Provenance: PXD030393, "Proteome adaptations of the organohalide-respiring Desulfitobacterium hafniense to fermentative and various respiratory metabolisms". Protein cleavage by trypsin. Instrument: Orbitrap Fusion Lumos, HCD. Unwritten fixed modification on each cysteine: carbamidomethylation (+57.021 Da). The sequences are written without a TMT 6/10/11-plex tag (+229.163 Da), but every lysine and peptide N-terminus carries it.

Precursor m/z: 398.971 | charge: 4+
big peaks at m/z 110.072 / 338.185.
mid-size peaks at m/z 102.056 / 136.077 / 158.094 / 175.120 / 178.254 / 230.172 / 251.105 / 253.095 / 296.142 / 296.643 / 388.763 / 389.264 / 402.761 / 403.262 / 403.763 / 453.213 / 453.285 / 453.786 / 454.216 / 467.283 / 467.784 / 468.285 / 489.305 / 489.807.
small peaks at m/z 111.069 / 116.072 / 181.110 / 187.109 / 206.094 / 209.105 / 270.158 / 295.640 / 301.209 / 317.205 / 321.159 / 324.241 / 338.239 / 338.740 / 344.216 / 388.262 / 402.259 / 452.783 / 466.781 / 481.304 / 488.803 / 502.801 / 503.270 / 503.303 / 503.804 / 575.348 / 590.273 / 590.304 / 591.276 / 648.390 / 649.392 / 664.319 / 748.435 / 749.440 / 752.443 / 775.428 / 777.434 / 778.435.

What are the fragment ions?
H immonium: 110.072
y2: 338.185
y1: 175.120
intact tag: 230.172
y3: 453.213
Y immonium: 136.077
E immonium: 102.056
y1-NH3: 158.094
b4^2: 466.781
b3^2: 402.259
y4^2: 295.640
y2-NH3: 321.159
b1: 317.205
y4: 590.273

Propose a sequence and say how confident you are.
SKEEAHDYR
Est. probability: 99%

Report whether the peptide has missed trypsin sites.
Missed sites: 1, after K2.

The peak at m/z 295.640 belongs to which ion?
The ion y4^2 gives the peak at m/z 295.640; it corresponds to the last 4 residues (HDYR), charge 2+.

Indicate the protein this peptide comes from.
Aspartyl/glutamyl-tRNA(Asn/Gln) amidotransferase subunit B (gatB, B8FP47), residues 270 to 278.